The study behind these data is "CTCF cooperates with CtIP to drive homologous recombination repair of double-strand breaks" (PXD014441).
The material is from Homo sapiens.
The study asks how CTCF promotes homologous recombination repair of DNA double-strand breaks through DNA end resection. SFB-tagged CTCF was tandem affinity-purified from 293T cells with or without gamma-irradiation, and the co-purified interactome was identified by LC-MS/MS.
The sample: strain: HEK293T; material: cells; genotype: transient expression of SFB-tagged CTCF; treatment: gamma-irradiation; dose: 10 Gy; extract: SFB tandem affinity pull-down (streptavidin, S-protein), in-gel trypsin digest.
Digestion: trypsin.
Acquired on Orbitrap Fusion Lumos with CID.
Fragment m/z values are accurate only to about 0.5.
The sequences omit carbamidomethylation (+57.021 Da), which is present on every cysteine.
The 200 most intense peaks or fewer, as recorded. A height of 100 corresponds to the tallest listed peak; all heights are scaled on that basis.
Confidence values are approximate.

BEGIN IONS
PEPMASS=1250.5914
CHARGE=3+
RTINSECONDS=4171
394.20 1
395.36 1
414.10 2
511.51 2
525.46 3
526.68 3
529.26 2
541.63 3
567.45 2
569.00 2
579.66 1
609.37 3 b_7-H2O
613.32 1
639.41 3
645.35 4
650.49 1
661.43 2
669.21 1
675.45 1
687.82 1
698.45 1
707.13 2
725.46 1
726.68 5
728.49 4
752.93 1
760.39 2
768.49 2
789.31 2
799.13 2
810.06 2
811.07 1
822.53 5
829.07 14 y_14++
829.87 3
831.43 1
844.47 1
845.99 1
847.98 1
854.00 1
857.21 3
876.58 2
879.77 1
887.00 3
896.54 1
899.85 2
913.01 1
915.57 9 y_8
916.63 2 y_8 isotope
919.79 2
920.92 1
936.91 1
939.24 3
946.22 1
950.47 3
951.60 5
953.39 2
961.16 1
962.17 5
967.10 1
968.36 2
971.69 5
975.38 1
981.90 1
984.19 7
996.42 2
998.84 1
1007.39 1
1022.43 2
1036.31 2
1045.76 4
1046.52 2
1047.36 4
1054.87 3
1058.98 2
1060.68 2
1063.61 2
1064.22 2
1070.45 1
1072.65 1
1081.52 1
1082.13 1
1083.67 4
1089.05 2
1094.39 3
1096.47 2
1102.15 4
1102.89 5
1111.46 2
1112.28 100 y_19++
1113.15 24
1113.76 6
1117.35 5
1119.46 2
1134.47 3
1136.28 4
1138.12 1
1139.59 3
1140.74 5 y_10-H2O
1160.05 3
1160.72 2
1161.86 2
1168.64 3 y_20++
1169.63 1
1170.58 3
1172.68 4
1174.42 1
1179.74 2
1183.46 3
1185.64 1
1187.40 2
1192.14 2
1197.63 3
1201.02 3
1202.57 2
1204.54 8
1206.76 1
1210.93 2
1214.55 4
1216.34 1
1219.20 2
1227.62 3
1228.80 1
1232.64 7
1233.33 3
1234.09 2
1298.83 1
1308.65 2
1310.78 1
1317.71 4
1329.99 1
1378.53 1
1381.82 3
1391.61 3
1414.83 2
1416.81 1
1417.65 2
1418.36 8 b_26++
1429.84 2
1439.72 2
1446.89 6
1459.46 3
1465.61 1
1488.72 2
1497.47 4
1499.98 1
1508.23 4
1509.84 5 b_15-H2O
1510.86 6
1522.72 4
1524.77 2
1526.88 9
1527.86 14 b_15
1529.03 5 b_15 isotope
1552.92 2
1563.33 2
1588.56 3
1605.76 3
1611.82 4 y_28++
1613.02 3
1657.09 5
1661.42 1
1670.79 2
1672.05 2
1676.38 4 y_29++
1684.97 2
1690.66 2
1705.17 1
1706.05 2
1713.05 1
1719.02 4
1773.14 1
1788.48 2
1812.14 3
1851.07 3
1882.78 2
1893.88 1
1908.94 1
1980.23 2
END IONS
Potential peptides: {"VGANGEVETLEQ[Deamidated]GELPPQEDPSWQKDPDYQPPAK": "speculative, 30%", "VGAN[Deamidated]GEVETLEQGELPPQEDPSWQKDPDYQPPAK": "speculative, 15%", "VGANGEVETLEQGELPPQ[Deamidated]EDPSWQKDPDYQPPAK": "speculative, 10%", "VGANGEVETLEQGELPPQEDPSWQKDPDYQPPAK as its M+1 isotope": "speculative, 10%"}
Neutral mass: 3748.752 Da